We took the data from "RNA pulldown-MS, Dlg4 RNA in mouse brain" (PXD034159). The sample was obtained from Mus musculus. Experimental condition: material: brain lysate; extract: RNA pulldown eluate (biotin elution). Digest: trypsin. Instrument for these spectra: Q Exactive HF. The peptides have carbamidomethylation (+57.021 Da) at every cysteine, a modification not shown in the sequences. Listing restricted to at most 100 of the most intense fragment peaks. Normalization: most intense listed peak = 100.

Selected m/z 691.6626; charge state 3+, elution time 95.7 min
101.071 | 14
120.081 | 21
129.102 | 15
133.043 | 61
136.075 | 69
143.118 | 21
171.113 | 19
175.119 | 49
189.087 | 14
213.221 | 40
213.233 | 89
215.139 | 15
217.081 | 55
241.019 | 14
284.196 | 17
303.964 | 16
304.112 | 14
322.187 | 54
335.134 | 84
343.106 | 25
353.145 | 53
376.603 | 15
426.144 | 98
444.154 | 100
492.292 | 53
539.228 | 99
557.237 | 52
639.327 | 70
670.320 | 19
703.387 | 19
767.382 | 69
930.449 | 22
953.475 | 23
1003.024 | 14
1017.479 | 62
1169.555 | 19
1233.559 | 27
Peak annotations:
ion	m/z
y1 +R	175.119
y2 +F	322.187
y4 +GI	492.292
y5 +M[+15.9949]	639.327
y6 +Q	767.382
y7 +Y	930.449
y8 +S	1017.479
y10 +SE	1233.559
b3 +[-17.0265]-QAC	343.106
b4 +T	444.154
b5 +L	557.237
b6 +L	670.320
y6-CH4SO	703.387
y10-CH4SO	1169.555
b4-H2O	426.144
b5-H2O	539.228
int(LG-CO)	143.118
int(LG)	171.113
int(SE-CO)	189.087
int(TL)	215.139
int(SE)	217.081
int(LLG)	284.196
int(SES)	304.112
Q immonium	101.071
F immonium	120.081
C(cam) immonium	133.043
Y immonium	136.075
First choice: [-17.0265]-QACTLLGISESYQM[+15.9949]GIFR (99%)
Chemical formula: C90H141N23O29S2 | Monoisotopic mass: 2071.9707 Da | Mass error: -2.3 ppm | Backbone bonds with an ion: 12 of 17 | Source protein: Unconventional myosin-Va (Myo5a, Q99104) | Position in protein: 310-327 | Taxon: Mus musculus | Stretches of unproven order: Q1-C3, G7-I8, S9-E10, G15-I16